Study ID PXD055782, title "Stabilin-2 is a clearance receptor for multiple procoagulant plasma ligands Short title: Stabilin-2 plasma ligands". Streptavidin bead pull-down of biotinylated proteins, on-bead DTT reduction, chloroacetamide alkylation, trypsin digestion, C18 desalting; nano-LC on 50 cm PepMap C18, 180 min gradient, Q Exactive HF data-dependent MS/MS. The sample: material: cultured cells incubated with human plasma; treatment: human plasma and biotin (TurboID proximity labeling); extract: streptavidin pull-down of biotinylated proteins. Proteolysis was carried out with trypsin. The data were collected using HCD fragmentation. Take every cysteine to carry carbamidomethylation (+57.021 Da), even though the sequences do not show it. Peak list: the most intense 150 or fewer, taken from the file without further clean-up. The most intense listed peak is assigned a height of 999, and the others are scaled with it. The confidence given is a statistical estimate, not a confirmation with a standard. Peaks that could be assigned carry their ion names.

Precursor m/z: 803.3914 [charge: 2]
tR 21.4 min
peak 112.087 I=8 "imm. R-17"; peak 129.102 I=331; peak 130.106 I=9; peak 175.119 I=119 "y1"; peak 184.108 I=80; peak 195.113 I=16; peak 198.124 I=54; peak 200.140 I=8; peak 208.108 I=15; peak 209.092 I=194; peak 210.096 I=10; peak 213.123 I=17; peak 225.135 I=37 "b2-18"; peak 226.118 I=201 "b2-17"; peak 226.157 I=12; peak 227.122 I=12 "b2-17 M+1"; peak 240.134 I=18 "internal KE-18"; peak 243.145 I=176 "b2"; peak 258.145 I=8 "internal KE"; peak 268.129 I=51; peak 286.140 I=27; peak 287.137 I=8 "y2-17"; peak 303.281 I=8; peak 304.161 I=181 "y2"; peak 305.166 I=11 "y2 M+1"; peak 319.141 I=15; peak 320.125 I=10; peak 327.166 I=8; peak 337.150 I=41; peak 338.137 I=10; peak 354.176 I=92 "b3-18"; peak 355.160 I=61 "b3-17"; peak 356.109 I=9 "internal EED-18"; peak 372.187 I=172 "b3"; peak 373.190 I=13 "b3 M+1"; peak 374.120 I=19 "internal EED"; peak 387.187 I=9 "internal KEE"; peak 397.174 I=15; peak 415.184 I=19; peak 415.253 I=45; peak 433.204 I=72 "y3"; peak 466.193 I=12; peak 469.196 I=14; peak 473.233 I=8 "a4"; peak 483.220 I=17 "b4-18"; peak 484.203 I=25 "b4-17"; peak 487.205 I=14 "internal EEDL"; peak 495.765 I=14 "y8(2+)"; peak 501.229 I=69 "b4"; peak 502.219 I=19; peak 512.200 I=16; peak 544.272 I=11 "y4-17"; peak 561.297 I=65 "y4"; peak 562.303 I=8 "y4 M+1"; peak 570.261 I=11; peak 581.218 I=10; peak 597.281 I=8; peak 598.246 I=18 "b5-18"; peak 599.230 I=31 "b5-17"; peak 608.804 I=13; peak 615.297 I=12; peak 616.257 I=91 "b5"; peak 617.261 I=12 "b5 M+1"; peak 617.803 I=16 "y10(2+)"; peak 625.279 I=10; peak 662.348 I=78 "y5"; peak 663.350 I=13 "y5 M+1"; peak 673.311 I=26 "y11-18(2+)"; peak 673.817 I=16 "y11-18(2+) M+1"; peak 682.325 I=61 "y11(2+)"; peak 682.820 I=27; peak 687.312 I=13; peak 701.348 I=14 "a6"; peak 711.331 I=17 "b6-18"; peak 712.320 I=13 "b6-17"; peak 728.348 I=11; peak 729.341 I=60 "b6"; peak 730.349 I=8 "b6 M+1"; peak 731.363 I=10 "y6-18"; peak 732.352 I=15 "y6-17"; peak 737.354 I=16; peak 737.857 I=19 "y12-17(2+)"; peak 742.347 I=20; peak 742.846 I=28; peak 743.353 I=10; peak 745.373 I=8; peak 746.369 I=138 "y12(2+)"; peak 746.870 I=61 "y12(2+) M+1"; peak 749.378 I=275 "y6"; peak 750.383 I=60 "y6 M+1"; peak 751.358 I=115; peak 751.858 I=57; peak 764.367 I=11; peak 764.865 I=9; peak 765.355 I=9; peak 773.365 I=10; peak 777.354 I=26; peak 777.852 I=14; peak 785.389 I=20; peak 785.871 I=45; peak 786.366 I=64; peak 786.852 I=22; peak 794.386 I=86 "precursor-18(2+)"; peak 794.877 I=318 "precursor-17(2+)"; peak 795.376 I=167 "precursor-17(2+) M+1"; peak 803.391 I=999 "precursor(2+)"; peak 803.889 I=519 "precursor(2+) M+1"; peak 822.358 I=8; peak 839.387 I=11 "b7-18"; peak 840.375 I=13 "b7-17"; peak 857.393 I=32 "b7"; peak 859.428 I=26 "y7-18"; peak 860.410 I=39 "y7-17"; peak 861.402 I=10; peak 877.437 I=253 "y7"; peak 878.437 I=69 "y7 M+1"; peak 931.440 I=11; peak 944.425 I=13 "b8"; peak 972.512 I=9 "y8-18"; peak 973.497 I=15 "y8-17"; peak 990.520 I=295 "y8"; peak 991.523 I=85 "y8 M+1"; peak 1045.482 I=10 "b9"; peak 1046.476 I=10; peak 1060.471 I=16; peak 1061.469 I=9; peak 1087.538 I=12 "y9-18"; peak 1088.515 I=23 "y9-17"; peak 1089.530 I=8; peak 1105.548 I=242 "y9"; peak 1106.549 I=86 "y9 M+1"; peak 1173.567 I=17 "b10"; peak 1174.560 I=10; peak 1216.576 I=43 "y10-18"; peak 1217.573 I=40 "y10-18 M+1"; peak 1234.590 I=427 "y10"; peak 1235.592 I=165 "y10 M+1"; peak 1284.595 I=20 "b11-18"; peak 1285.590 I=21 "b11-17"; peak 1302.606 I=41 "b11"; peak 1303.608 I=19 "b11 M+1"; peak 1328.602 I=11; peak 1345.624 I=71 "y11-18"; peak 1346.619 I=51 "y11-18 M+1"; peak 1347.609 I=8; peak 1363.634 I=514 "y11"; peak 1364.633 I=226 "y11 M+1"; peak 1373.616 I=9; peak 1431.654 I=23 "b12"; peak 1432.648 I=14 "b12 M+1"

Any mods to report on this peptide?
None to report.

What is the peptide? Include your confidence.
NKEEDLQSTKEER [0.99]

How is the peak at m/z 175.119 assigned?
m/z 175.119 is identified as y1, representing the last residue (R), charge 1+.